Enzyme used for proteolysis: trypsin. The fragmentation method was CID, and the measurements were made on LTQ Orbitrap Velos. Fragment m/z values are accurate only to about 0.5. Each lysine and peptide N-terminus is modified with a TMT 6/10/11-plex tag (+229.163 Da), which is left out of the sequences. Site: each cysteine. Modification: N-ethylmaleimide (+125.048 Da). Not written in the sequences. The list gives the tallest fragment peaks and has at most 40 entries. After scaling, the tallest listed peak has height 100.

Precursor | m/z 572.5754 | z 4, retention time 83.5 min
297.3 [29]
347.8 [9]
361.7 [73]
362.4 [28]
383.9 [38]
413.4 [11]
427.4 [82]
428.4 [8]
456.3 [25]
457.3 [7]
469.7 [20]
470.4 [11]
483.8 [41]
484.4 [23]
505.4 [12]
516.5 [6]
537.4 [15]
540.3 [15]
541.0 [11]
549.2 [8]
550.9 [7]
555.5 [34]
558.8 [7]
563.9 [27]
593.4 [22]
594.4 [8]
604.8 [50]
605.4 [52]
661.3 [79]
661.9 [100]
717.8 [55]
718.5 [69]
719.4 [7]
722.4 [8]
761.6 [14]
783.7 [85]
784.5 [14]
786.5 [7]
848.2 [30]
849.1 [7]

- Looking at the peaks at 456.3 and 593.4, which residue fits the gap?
  Between the peaks lies a gap of 137.1, matching histidine (H), for which the residue mass is 137.1.

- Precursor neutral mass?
  The value is 2286.272 Da, the product of (m/z − 1.00728) and 4.

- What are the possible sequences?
  LLHEMILVCDAYRK 0.99

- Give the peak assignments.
  b3 2+ 297.3 | b4 2+ 361.7 | y4 2+ 383.9 | b5 2+ 427.4 | b2 456.3 | b2 13C 457.3 | b6 2+ 483.8 | b7 2+ 540.3 | y6 2+ 555.5 | b3 593.4 | b3 13C 594.4 | y7 2+ 604.8 | y8 2+ 661.3 | y9 2+ 717.8 | b4 722.4 | b10 2+ 761.6 | y10 2+ 783.7 | y11 2+ 848.2

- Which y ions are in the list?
  y4, y6, y7, y8, y9, y10 and y11.

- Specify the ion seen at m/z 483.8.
  mz=483.8; ion=b6 2+; description=the first 6 residues (LLHEMI), charge 2+

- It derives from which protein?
  Coatomer subunit beta (Copb1, Q9JIF7), residues 94 to 107.

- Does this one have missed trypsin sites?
  1 found, after R13.